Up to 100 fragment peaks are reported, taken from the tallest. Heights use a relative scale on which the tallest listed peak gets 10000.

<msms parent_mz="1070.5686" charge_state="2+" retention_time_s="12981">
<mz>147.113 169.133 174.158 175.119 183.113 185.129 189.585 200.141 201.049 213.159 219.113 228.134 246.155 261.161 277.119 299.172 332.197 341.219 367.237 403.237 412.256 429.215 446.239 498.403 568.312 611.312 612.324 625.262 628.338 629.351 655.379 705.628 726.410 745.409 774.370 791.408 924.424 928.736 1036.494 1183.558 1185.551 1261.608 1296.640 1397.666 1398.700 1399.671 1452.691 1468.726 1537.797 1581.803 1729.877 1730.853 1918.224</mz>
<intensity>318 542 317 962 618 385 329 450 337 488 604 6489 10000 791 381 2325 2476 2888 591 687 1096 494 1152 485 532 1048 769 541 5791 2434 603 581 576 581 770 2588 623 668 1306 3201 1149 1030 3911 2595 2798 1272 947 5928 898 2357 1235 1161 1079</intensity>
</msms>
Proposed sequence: LNLAFLATLFNMYPGLDAR
Confidence in the match: 0.99
Calculated mass: 2139.1187 Da | Matched intensity: 69% | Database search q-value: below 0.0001 | Neutral mass: 2139.123 Da | Order not shown by the fragments: L1-N2, A7-T8, N11-M12, P14-D17
Ion assignments: y(1) at 175.12; int. LA at 185.13; a(2) at 200.14; int. AF at 219.11; b(2) at 228.13; y(2) at 246.16; int. FL at 261.16; int. NLA at 299.17; int. LAF at 332.20; b(3) at 341.22; int. AFLA at 403.24; b(4) at 412.26; int. NLAF at 446.24; y(6)-NH3 at 611.31; y(6) at 628.34; b(6)-NH3 at 655.38; y(7)-NH3 at 774.37; y(7) at 791.41; y(9) at 1036.49; y(10) at 1183.56; y(11) at 1296.64; y(13) at 1468.73; y(14) at 1581.80

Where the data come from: The material is from Schistosoma mansoni. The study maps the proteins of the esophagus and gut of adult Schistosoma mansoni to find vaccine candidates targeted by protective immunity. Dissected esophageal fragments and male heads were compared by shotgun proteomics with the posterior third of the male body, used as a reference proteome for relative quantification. Sample conditions: material: male posterior third (back end); time: adult, 45 days after mouse infection; sex: male. Digested with trypsin.